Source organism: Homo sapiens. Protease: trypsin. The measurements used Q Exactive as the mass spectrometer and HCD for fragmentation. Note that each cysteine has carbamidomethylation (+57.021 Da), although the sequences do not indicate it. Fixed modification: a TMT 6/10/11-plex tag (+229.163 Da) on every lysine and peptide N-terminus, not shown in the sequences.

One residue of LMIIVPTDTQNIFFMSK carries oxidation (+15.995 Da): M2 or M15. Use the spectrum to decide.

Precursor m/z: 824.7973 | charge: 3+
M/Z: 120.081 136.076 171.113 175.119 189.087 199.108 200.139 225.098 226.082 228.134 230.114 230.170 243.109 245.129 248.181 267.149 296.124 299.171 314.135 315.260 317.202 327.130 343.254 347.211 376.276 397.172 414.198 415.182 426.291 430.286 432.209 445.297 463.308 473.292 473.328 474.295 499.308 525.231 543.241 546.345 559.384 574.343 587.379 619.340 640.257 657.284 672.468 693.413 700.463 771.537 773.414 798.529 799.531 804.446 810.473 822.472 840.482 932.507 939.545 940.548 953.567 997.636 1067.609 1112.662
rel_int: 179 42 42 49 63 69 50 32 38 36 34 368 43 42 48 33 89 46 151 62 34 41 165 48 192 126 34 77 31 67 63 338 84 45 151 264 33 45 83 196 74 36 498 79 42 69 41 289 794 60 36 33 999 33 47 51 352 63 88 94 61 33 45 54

M15, not M2, is consistent with b_3 at 587.379, b_4 at 700.463 and b_5 at 799.531. The site is M15, that is, LMIIVPTDTQNIFFM[Oxidation]SK.

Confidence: 0.90
Assigned peaks: immonium F 120.081; internal PT-CO 171.113; internal PT 199.108; internal NI-CO 200.139; internal NI 228.134; internal TQ 230.114; tag ion 230.170; internal QN 243.109; internal PTD-H2O 296.124; internal PTD 314.135; a_1 315.260; b_1 343.254; y_1 376.276; internal PTDT 415.182; y_2-H2O 445.297; y_2 463.308; b_2 474.295; internal PTDTQ 543.241; y_3-CH4SO 546.345; a_3 559.384; b_3 587.379; internal PTDTQN 657.284; a_4 672.468; y_4-CH4SO 693.413; b_4 700.463; a_5 771.537; b_5 799.531; y_5-CH4SO 840.482; y_6-CH4SO 953.567; b_7 997.636; y_7-CH4SO 1067.609; b_8 1112.662